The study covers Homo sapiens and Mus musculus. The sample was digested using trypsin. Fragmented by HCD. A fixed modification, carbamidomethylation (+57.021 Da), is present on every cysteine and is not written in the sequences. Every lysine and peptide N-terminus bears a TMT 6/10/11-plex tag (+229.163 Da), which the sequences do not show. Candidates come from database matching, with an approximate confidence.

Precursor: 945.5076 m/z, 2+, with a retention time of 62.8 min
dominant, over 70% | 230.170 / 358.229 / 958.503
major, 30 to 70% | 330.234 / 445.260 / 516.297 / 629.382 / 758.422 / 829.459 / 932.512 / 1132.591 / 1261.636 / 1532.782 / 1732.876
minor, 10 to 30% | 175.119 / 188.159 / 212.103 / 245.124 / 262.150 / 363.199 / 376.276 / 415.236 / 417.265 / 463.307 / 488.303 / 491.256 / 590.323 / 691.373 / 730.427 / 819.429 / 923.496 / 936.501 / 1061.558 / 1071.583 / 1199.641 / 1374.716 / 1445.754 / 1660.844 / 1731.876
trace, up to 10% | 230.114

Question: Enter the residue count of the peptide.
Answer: Residue count: 15.

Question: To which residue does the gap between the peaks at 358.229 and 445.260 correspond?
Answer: For a gap of 87.031, the match is serine (S), with residue mass 87.032.

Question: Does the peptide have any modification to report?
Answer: The answer is no.

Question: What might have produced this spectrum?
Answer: QSALEAELQTVQTSR (prob. 0.99)

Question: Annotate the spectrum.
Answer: {"230.170": "tag ion", "358.229": "b1+", "958.503": "b7+", "758.422": "b5+", "516.297": "b3+", "1532.782": "y14+", "330.234": "a1+", "445.260": "b2+", "629.382": "b4+", "1132.591": "y10+", "932.512": "y8+", "829.459": "b6+", "1261.636": "y11+", "175.119": "y1+", "1071.583": "b8+", "488.303": "a3+", "1374.716": "y12+", "1445.754": "y13+", "936.501": "parent-H2O++", "1199.641": "b9+", "1061.558": "y9+", "691.373": "y6+", "417.265": "a2+", "491.256": "y4+", "819.429": "y7+", "363.199": "y3+", "262.150": "y2+", "590.323": "y5+", "212.103": "internal QT-H2O", "730.427": "a5+", "245.124": "y2-NH3+", "230.114": "internal QT"}